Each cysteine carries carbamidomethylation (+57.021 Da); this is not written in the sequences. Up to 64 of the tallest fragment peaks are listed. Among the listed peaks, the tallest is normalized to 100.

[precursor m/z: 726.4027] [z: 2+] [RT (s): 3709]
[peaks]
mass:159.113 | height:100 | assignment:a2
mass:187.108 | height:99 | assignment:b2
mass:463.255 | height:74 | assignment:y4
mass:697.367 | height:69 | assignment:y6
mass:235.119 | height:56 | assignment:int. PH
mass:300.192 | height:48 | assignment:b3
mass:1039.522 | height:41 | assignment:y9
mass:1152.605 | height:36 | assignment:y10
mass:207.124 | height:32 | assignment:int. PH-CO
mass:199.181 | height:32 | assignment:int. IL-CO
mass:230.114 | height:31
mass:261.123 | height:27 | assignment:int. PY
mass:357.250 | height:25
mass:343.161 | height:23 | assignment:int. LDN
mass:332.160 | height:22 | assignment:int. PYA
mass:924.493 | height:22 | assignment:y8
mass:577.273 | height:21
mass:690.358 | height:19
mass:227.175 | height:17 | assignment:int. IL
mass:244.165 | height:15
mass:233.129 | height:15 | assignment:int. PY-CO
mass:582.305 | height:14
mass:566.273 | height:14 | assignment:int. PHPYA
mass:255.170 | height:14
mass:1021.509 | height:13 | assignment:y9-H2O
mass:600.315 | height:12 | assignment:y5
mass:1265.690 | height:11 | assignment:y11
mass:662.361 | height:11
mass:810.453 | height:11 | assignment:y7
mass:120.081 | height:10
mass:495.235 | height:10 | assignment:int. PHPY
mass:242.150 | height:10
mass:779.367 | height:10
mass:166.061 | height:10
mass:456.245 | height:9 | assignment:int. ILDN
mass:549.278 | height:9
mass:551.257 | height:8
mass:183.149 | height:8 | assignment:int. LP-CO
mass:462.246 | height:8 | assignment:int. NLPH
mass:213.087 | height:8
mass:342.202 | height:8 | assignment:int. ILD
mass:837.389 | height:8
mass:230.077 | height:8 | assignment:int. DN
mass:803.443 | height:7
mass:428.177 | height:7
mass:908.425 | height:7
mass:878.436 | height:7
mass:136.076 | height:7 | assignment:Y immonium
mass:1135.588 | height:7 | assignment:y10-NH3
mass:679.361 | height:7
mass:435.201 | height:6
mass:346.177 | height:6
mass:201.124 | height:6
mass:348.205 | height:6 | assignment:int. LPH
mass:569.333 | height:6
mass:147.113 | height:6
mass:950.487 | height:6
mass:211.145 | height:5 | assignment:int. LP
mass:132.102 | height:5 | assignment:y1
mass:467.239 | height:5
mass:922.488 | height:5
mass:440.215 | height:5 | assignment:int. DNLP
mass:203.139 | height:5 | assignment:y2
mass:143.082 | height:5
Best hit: SVILDNLPHPYAI
Confidence: 0.90
Mods: none; Chemical formula: C68H106N16O19; Explained intensity: 74%; Bond coverage: 10 of 12; Taxon: Homo sapiens

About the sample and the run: This one is from Homo sapiens. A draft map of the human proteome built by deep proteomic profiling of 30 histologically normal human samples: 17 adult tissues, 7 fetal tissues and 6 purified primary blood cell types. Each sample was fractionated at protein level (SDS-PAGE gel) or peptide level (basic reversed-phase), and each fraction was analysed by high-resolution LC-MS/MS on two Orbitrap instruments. Recorded for this sample: clinical group: histologically normal; time: adult; material: monocytes; extract: basic reversed-phase peptide fractionation; method: basic reversed-phase fractionation, LTQ Orbitrap Elite; fraction: 20. MS/MS fragmentation: HCD.